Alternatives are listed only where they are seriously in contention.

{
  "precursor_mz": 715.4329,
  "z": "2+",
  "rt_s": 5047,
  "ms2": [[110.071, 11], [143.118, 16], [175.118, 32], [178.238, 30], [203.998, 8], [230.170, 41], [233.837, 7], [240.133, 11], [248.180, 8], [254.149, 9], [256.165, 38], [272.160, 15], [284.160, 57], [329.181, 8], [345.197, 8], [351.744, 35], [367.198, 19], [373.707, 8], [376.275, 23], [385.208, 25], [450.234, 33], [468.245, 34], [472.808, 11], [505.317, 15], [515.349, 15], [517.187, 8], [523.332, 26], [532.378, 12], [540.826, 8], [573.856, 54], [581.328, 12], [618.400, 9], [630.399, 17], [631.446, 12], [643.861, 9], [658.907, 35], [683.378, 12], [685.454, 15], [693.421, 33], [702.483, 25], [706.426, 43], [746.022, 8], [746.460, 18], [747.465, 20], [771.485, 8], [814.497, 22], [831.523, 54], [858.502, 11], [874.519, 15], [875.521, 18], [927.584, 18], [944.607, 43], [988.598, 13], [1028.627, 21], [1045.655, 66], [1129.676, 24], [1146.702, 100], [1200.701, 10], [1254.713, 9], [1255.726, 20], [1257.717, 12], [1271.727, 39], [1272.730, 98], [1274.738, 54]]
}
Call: [+42.0106]-AGITTIEAVK[+229.1629]R [secure]
Mods: acetylation on the N-terminus and a TMT 6/10/11-plex tag on K10 | Molecular formula: C60[13C]4H113N16[15N]O19 | Calculated monoisotopic mass: 1428.8503 Da | Share of listed intensity explained: 58% | Bonds covered: 10 of 10 | Taxon: Felis catus | Observed mass: 1428.851 Da | Residues whose order the peaks leave open: none
Interpreted peaks: 1146.702: y8, 1045.655: y7, 284.160: b3, 573.856: y8(2+), 831.523: y5, 944.607: y6, 706.426: prec-H2O(2+), 230.170: whole tag, 256.165: a3, 658.907: y10(2+), 468.245: b5-H2O, 175.118: y1, 523.332: y7(2+), 702.483: y4, 385.208: b4, 1129.676: y8-NH3, 814.497: y5-NH3, 1028.627: y7-NH3, 367.198: b4-H2O, 927.584: y6-NH3, 630.399: y9(2+), 515.349: y2-NH3, 272.160: int. GIT, 685.454: y4-NH3, 631.446: y3, 581.328: b6-H2O, 532.378: y2, 472.808: y6(2+), 254.149: int. GIT-H2O

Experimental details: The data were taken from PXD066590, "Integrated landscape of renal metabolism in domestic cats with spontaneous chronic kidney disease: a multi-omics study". Source organism: Felis catus. Sample conditions: material: kidney medulla. Enzyme used for proteolysis: trypsin. MS/MS acquired on Orbitrap Fusion Lumos.